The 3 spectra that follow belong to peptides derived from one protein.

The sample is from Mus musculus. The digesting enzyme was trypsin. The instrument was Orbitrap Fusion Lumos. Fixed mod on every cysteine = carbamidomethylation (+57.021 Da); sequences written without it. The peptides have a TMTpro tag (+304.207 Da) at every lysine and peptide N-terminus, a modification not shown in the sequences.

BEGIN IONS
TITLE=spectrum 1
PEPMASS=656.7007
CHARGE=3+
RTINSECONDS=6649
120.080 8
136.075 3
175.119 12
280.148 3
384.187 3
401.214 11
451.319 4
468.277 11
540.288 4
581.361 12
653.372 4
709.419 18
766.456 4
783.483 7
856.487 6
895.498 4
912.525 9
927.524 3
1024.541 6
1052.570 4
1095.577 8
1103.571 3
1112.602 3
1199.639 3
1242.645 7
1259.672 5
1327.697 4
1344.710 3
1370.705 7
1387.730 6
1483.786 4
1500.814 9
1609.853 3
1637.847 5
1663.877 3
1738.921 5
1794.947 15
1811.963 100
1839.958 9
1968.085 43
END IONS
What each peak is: y1 = 175.119 | y3 = 401.214 | y6 = 783.483 | y7 = 912.525 | y9 = 1112.602 | y10 = 1259.672 | y11 = 1387.730 | y12 = 1500.814 | b1 = 468.277 | b2 = 581.361 | b3 = 709.419 | b4 = 856.487 | b5 = 927.524 | y3-NH3 = 384.187 | y4-NH3 = 540.288 | y5-NH3 = 653.372 | y6-NH3 = 766.456 | y7-NH3 = 895.498 | y8-NH3 = 1024.541 | y9-NH3 = 1095.577 | y10-NH3 = 1242.645 | y11-NH3 = 1370.705 | y12-NH3 = 1483.786 | precursor = 1968.085 | immonium F = 120.080 | immonium Y = 136.075
Putative IDs:
1. YLQFAEELIRPER (secure, 99%)

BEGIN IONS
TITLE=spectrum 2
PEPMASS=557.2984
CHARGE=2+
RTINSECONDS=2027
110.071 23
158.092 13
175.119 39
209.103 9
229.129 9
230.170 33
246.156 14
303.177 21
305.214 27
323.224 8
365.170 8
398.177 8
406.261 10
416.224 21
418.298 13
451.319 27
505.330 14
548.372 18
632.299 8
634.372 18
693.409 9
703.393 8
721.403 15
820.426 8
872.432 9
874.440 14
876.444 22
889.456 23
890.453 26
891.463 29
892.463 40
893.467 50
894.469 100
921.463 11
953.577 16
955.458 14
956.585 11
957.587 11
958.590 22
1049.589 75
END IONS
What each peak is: y1 = 175.119 | y2 = 246.156 | b1 = 418.298 | b2 = 505.330 | b3 = 634.372 | b4 = 721.403 | y1-NH3 = 158.092 | y2-NH3 = 229.129 | y4-CH4SO = 416.224 | y6-CH4SO = 632.299 | b4-H2O = 703.393 | b6-H2O = 921.463 | a4 = 693.409 | cleaved tag = 305.214
Putative IDs:
1. LSESM[Oxidation]AR (secure, 99%)

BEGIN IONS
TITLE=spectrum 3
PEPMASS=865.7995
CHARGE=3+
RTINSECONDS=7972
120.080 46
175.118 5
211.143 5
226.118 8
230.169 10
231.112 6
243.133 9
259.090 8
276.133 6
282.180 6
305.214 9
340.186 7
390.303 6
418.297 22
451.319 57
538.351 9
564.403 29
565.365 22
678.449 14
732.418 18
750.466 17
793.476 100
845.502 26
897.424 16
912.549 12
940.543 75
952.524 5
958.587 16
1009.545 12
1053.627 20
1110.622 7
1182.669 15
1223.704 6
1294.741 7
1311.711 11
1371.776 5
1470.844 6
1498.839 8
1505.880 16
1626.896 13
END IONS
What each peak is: y1 = 451.319 | y2 = 564.403 | y4 = 750.466 | y6 = 952.524 | y7 = 1009.545 | b1 = 418.297 | b2 = 565.365 | b3 = 678.449 | b4 = 793.476 | b5 = 940.543 | b6 = 1053.627 | b7 = 1182.669 | b8 = 1311.711 | a1 = 390.303 | a5 = 912.549 | internal-LE = 243.133 | internal-EE = 259.090 | internal-FQ = 276.133 | immonium F = 120.080 | cleaved tag = 305.214
Putative IDs:
1. LFLDFLEEFQGSDGEIK (secure, 99%)

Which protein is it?
DNA replication licensing factor MCM6 (Mcm6, P97311).

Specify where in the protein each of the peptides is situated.
LFLDFLEEFQGSDGEIK (29-45), YLQFAEELIRPER (46-58), LSESMAR (627-633).

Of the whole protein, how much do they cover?
The covered part amounts to 37 of 821 residues (5%).